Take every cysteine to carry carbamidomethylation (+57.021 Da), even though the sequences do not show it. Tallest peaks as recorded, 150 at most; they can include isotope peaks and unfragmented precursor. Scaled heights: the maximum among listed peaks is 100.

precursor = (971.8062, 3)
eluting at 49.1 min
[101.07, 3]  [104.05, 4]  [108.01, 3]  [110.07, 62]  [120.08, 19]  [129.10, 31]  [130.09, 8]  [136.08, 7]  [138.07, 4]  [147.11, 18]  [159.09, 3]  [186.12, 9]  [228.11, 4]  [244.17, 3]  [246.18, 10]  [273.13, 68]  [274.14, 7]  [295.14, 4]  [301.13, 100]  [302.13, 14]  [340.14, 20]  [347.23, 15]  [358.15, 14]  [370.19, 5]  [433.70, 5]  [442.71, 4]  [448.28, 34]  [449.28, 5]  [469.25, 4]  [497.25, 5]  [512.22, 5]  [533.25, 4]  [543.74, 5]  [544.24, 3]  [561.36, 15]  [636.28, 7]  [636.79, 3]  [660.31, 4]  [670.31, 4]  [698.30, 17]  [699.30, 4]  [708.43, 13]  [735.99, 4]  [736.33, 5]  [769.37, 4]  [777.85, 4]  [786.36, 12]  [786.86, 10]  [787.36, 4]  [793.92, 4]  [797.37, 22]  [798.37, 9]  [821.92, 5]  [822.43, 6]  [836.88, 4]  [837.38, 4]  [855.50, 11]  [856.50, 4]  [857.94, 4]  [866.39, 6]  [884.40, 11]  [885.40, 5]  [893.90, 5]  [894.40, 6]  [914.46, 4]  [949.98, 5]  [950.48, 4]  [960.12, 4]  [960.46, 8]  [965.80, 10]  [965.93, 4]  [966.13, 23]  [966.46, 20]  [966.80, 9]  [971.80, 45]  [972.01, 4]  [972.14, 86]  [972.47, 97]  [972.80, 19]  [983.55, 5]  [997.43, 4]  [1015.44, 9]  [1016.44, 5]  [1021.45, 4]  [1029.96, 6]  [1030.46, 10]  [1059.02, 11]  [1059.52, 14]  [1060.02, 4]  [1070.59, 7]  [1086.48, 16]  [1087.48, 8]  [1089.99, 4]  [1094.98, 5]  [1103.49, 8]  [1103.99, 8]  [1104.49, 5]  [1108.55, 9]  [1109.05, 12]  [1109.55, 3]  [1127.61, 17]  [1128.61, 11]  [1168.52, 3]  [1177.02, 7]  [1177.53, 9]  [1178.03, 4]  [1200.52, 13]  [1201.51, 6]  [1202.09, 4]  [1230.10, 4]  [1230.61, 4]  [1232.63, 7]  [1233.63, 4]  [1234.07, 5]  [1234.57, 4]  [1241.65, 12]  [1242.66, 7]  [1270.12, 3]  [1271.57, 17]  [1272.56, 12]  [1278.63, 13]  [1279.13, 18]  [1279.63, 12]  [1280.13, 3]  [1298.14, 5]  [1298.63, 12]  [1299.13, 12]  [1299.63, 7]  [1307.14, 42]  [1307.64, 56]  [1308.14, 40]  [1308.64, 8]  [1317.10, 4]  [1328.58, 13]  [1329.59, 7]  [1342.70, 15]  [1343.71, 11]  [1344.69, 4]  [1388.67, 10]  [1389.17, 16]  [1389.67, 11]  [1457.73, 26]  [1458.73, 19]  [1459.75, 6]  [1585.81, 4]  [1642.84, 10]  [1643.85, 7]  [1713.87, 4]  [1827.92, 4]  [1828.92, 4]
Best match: HYGPGWVSMANAGKDTNGSQFFITTVK
Est. probability: 99%
Mods: none | Molecular formula: C131H193N35O39S | Backbone bonds with an ion: 26 of 26 | Taxon: Homo sapiens | Observed mass: 2912.397 Da | Residues the ladder does not order: none
Fragment matches:
- y1, 147.11
- y2, 246.18
- y3, 347.23
- y4, 448.28
- y5, 561.36
- y6, 708.43
- y7, 855.50
- y8, 983.55
- y9, 1070.59
- y10, 1127.61
- y11, 1241.65
- y12, 1342.70
- y13, 1457.73
- y14, 1585.81
- y15, 1642.84
- y15²⁺, 821.92
- y16, 1713.87
- y17, 1827.92
- y17²⁺, 914.46
- y18²⁺, 949.98
- y20²⁺, 1059.02
- y21²⁺, 1108.55
- y23²⁺, 1230.10
- y24²⁺, 1278.63
- y25²⁺, 1307.14
- y26²⁺, 1388.67
- b2, 301.13
- b3, 358.15
- b5, 512.22
- b6, 698.30
- b7, 797.37
- b8, 884.40
- b8²⁺, 442.71
- b9, 1015.44
- b10, 1086.48
- b10²⁺, 543.74
- b11, 1200.52
- b12, 1271.57
- b12²⁺, 636.28
- b13, 1328.58
- b15²⁺, 786.36
- b16²⁺, 836.88
- b17²⁺, 893.90
- b19²⁺, 965.93
- b20²⁺, 1029.96
- b21²⁺, 1103.49
- b22²⁺, 1177.02
- y1-H2O, 129.10
- y1-NH3, 130.09
- y24-NH3²⁺, 1270.12
- y25-H2O²⁺, 1298.14
- y25-NH3²⁺, 1298.63
- b3-H2O, 340.14
- b8-H2O, 866.39
- b8-H2O²⁺, 433.70
- b9-H2O, 997.43
- b21-NH3²⁺, 1094.98
- b22-NH3²⁺, 1168.52
- a2, 273.13
- a6, 670.31
- p-H2O³⁺, 965.80
- p-NH3³⁺, 966.13
- p³⁺, 971.80
- int. GK, 186.12
- int. FF, 295.14
- Imm-Q, 101.07
- Imm-M, 104.05
- Imm-H, 110.07
- Imm-F, 120.08
- Imm-Y, 136.08
- Imm-W, 159.09
- a2+i, 274.14
- b2+i, 302.13
- y4+i, 449.28
- b10²⁺+i, 544.24
- b12²⁺+i, 636.79
- b6+i, 699.30
- b15²⁺+i, 786.86
- b15²⁺+2i, 787.36
- b7+i, 798.37
- y15²⁺+i, 822.43
- b16²⁺+i, 837.38
- y7+i, 856.50
- b8+i, 885.40
- b17²⁺+i, 894.40
- y18²⁺+i, 950.48
- p-NH3³⁺+i, 966.46
- p-NH3³⁺+2i, 966.80
- p³⁺+i, 972.14
- p³⁺+2i, 972.47
- p³⁺+3i, 972.80
- b9+i, 1016.44
- b20²⁺+i, 1030.46
- y20²⁺+i, 1059.52
- y20²⁺+2i, 1060.02
- b10+i, 1087.48
- b21²⁺+i, 1103.99
- b21²⁺+2i, 1104.49
- y21²⁺+i, 1109.05
- y21²⁺+2i, 1109.55
- y10+i, 1128.61
- b22²⁺+i, 1177.53
- b22²⁺+2i, 1178.03
- y23²⁺+i, 1230.61
- y11+i, 1242.66
- b12+i, 1272.56
- y24²⁺+i, 1279.13
- y24²⁺+2i, 1279.63
- y24²⁺+3i, 1280.13
- y25-NH3²⁺+i, 1299.13
- y25-NH3²⁺+2i, 1299.63
- y25²⁺+i, 1307.64
- y25²⁺+2i, 1308.14
- y25²⁺+3i, 1308.64
- b13+i, 1329.59
- y12+i, 1343.71
- y26²⁺+i, 1389.17
- y26²⁺+2i, 1389.67
- y13+i, 1458.73
- y15+i, 1643.85
- y17+i, 1828.92

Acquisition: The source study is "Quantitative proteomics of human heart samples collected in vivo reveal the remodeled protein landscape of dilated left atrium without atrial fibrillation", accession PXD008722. The sample comes from Homo sapiens. Experimental condition: material: right atrium biopsy; clinical group: mitral valve regurgitation; fraction: 5. The proteins underwent trypsin digestion. How were the spectra acquired? On Q Exactive, using HCD.